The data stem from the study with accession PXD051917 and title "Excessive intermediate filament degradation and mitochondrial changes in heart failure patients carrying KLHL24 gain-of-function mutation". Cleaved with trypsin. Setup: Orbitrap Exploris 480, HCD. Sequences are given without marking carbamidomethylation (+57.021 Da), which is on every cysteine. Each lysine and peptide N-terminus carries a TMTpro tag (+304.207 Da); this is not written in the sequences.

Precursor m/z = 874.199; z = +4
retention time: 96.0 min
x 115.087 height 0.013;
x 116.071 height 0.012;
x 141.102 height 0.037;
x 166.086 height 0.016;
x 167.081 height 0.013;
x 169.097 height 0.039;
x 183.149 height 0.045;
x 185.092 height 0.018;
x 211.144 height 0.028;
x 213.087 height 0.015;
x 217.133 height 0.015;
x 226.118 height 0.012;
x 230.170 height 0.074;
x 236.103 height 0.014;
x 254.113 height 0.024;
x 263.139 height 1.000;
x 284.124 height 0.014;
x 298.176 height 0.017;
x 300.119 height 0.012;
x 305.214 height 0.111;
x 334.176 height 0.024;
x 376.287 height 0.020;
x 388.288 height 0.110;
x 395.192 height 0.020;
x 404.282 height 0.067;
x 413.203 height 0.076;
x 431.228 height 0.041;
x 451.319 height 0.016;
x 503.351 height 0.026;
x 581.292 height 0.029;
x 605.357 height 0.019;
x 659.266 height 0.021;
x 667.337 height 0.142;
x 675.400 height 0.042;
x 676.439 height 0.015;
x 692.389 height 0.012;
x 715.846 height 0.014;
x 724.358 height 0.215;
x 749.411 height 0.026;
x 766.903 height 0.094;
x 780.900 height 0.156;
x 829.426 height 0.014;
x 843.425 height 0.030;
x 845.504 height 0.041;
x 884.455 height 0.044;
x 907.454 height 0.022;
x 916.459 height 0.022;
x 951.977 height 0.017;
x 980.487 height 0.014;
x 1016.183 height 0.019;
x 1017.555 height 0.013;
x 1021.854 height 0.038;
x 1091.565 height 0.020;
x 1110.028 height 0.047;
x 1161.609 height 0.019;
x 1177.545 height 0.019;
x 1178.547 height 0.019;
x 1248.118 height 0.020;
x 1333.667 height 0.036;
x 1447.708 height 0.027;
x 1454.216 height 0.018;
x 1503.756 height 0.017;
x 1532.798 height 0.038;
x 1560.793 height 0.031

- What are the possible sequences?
  1. VVGDRENGSDNLPSSAGSGDKPLSDPAPF | confident, 99%

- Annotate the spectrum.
  141.102 = int PA-28, 166.086 = y1, 167.081 = int PS-18, 169.097 = int PA, 183.149 = int LP-28, 185.092 = int PS, 211.144 = int LP, 213.087 = int DP, 263.139 = y2, 284.124 = int DPA, 298.176 = int LPS, 300.119 = int SDP, 305.214 = intact tag, 334.176 = y3, 376.287 = a1, 404.282 = b1, 413.203 = int PLSD, 431.228 = y4, 503.351 = b2, 581.292 = int PLSDPA, 605.357 = int GDK, 667.337 = b10(2+), 675.400 = b4, 692.389 = int SGDK, 715.846 = b11-17(2+), 724.358 = b11(2+), 780.900 = b12(2+), 829.426 = b13(2+), 843.425 = y8, 884.455 = b21(3+), 907.454 = b15-18(2+), 916.459 = b15(2+), 951.977 = b16(2+), 980.487 = b17(2+), 1021.854 = b25(3+), 1110.028 = b20(2+), 1333.667 = b10, 1447.708 = b11, 1532.798 = a12, 1560.793 = b12